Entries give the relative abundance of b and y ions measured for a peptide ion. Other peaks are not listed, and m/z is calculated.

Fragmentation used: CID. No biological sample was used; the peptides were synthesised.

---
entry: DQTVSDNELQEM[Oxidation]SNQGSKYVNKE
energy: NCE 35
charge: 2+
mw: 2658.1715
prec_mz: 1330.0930
peak_mz: [390.198, 444.209, 489.267, 531.241, 627.310, 646.268, 652.330, 760.311, 765.349, 780.425, 829.378, 867.457, 885.920, 889.353, 924.479, 950.441, 1002.437, 1004.432, 1007.463, 1052.537, 1064.976, 1085.963, 1108.492, 1130.496, 1135.498, 1158.026, 1166.580, 1192.519, 1208.550, 1253.612, 1256.566, 1259.539, 1272.580, 1400.647, 1406.574, 1493.606, 1529.690, 1607.649, 1657.749, 1735.708, 1770.833, 1792.729, 1879.761, 1899.875]
int: [5, 2, 10, 5, 1, 8, 26, 4, 2, 13, 1, 13, 7, 12, 33, 5, 12, 3, 100, 7, 15, 1, 57, 11, 5, 18, 18, 9, 30, 39, 11, 18, 91, 38, 4, 7, 32, 5, 15, 6, 28, 3, 2, 6]
ann: ["y3", "b4", "y4", "b5", "y11++", "b6", "y5", "b7", "y13++", "y6", "y14++", "y7", "y15++", "b8", "y8", "y16++", "b9", "b18++", "y17++", "y9", "y18++", "b19++", "y19++", "b10", "b20++", "y20++", "y10", "b21++", "y21++", "y11", "b22++", "b11", "y22++", "y12", "b12", "b13", "y13", "b14", "y14", "b15", "y15", "b16", "b17", "y16"]

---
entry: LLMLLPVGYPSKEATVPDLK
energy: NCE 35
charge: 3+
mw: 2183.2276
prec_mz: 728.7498
peak_mz: [227.175, 236.642, 260.197, 286.176, 358.216, 372.219, 375.224, 471.300, 472.277, 500.787, 544.303, 571.345, 584.384, 592.830, 672.393, 674.361, 681.437, 702.872, 721.410, 752.406, 756.928, 780.505, 800.933, 807.452, 837.527, 856.986, 857.475, 872.472, 905.513, 914.017, 963.026, 979.537, 1000.567, 1000.590, 1019.568, 1087.599, 1097.643, 1184.652, 1184.675, 1312.770, 1347.715, 1404.737, 1441.812]
int: [3, 1, 1, 1, 5, 1, 1, 9, 4, 1, 1, 1, 18, 5, 4, 2, 1, 3, 1, 1, 2, 1, 100, 1, 1, 1, 30, 1, 1, 25, 2, 67, 5, 5, 1, 1, 1, 1, 1, 1, 1, 1, 1]
ann: ["b2", "y4++", "y2", "y5++", "b3", "y7++", "y3", "b4", "y4", "y9++", "y10++", "y5", "b5", "y11++", "y6", "y12++", "b6", "y13++", "b13++", "y14++", "b14++", "b7", "y15++", "b15++", "b8", "b16++", "y16++", "y8", "b17++", "y17++", "b18++", "y18++", "y9", "b9", "b19++", "y10", "b10", "y11", "b11", "b12", "y12", "y13", "b13"]

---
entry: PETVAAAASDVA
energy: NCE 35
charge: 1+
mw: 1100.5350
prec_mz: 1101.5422
peak_mz: [328.150, 391.182, 427.219, 462.219, 498.256, 533.257, 569.293, 604.294, 640.330, 675.331, 711.367, 774.399, 798.399, 875.447, 913.426, 1004.490, 1012.495]
int: [1, 1, 2, 1, 2, 2, 4, 1, 8, 1, 16, 1, 9, 1, 38, 1, 100]
ann: ["b3", "y4", "b4", "y5", "b5", "y6", "b6", "y7", "b7", "y8", "b8", "y9", "b9", "y10", "b10", "y11", "b11"]